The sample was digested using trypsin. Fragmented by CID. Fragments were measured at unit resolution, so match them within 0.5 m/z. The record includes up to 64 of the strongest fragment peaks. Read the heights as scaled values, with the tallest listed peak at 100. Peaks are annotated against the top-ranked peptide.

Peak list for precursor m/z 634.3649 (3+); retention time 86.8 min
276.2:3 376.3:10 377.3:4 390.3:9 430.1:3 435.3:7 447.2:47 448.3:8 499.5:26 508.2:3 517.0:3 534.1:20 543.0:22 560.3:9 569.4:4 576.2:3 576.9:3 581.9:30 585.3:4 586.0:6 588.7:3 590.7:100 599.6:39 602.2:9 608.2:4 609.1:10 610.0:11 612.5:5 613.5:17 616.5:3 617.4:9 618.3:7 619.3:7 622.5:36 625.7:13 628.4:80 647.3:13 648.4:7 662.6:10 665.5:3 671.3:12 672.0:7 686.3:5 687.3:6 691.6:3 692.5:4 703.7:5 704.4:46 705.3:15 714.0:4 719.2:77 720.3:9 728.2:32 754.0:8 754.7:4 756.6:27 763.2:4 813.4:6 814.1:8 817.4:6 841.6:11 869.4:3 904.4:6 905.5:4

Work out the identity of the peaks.
276.2 is y2 +TR, 390.3 is y3 +N, 447.2 is y4 +G, 560.3 is y5 +L, 647.3 is y6 +S, 704.4 is y7 +G, 817.4 is y8 +I, 904.4 is y9 +S, 517.0 is y10^2 +Q, 869.4 is b5, 499.5 is b6^2 +Q, 543.0 is b7^2 +S, 599.6 is b8^2 +I, 671.3 is b10^2 +GS, 728.2 is b11^2 +L, 662.6 is b10-18^2, 719.2 is b11-18^2, 841.6 is a5, 756.6 is b12^2 or b4, 448.3 is y4 isotope, 648.4 is y6 isotope, 705.3 is y7 isotope, 905.5 is y9 isotope

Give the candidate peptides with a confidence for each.
(tmt)-HIIYIQSIGSLGNTR, 99%

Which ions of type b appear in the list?
b5, b6, b7, b8, b10 and b11.

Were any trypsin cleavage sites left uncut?
None present.